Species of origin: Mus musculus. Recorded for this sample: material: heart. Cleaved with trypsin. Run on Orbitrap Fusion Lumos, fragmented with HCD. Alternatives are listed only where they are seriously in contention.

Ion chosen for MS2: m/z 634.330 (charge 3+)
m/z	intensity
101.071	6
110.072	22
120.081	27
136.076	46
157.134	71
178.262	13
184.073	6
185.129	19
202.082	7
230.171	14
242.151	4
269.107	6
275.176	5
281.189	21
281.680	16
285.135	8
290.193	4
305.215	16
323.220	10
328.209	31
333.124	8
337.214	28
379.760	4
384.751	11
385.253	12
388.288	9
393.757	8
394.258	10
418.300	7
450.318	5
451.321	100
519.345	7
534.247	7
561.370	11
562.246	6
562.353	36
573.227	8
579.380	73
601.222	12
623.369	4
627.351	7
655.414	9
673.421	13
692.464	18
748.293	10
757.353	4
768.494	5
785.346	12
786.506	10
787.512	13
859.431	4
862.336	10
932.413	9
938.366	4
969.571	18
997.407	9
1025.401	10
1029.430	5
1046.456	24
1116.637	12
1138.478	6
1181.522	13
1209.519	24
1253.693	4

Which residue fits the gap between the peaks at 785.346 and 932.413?
Taking the difference yields 147.067, in agreement with phenylalanine (F), residue mass 147.068.

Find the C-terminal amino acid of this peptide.
Lysine, symbol K.

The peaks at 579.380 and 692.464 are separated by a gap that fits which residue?
The step is 113.084; leucine or isoleucine (L/I) has residue mass 113.084 and matches it.

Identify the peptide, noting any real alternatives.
{"ALSNMMHFGGYIQK[TMTpro]": 0.99}

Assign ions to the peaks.
451.321: y1, 579.380: y2, 157.134: a2, 136.076: imm(Y), 562.353: y2-NH3, 120.081: imm(F), 1046.456: b10, 1209.519: b11, 110.072: imm(H), 185.129: b2, 692.464: y3, 969.571: y6, 281.680: y2-NH3 2+, 305.215: cleaved tag, 1181.522: a11, 785.346: b7, 1116.637: y7, 561.370: y2-H2O, 932.413: b8, 285.135: int(HF), 333.124: int(SNM), 202.082: int(SN), 627.351: y8 2+, 101.071: imm(Q), 269.107: int(MH), 184.073: int(SN-H2O), 1029.430: b10-NH3, 290.193: y2 2+, 242.151: int(IQ), 1253.693: y8, 757.353: a7

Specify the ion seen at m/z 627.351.
m/z: 627.351 | Ion: y8 2+ | Description: the last 8 residues (HFGGYIQK), charge 2+

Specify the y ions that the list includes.
y1, y2, y3, y6, y7 and y8.

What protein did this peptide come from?
Troponin T, cardiac muscle (Tnnt2, P50752), residues 190 to 203.